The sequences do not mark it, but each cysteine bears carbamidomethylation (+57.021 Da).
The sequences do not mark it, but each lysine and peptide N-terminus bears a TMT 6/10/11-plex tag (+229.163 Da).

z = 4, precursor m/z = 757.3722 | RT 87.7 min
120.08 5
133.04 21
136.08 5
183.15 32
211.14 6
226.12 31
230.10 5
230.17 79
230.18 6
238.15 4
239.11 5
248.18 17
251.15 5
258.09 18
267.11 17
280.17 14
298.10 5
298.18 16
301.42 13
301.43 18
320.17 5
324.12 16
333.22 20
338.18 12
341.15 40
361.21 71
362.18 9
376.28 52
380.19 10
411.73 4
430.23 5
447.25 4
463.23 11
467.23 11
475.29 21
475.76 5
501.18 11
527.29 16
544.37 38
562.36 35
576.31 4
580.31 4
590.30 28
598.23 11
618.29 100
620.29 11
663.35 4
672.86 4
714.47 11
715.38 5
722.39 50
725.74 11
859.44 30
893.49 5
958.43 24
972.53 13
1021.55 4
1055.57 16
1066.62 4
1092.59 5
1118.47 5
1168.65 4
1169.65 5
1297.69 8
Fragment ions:
133.04	imm(C(cam))
230.17	cleaved tag
280.17	PIS-H2O internal
298.18	PIS internal
320.17	SLH-H2O internal
333.22	a1
338.18	SLH internal
341.15	PQD internal
361.21	b1
362.18	LHE-H2O internal
376.28	y1
380.19	LHE internal
430.23	y4^2+
467.23	SLHE internal
501.18	CPQD internal
562.36	y2
590.30	a3
598.23	PCPQD internal
618.29	b3
722.39	y3
859.44	y4
958.43	b6
972.53	y5
1055.57	y6-CH4SO
1118.47	b7
1168.65	y7-CH4SO
1169.65	y7-CH4SO M+1
1297.69	y8-CH4SO
Peptide matches:
  MPCPQDCPISLHELM(ox)IHCWK | 90%
Chemical formula: C126[13C]8H210N32[15N]2O35S5 | Theoretical neutral mass: 3025.4510 Da | Cleavages seen: 9 of 19 | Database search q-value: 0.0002 | Protein: Tyrosine-protein kinase Fyn (Fyn, P39688) | Organism: Mus musculus | Observed mass: 3025.460 Da | Order not shown by the fragments: P2-C3, P4-D6, P8-M15

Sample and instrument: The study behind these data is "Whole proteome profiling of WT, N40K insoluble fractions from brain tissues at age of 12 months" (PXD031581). Sample origin: Mus musculus. Hippocampus extracted with RIPA; insoluble pellet in 8 M urea/2% SDS, in-gel digestion, TMT labeling, basic pH RP-HPLC into 80 fractions, 2.5 h C18 nanoLC gradient, Q Exactive HF data-dependent MS/MS. Experimental condition: run type: fraction series; material: hippocampus; time: 12 months of age; extract: RIPA-insoluble fraction (8 M urea, 2% SDS); tmt mix: wild type and N40K transgenic; fraction: 25. Protease used: trypsin. The spectra come from Q Exactive HF, and fragmentation was by HCD.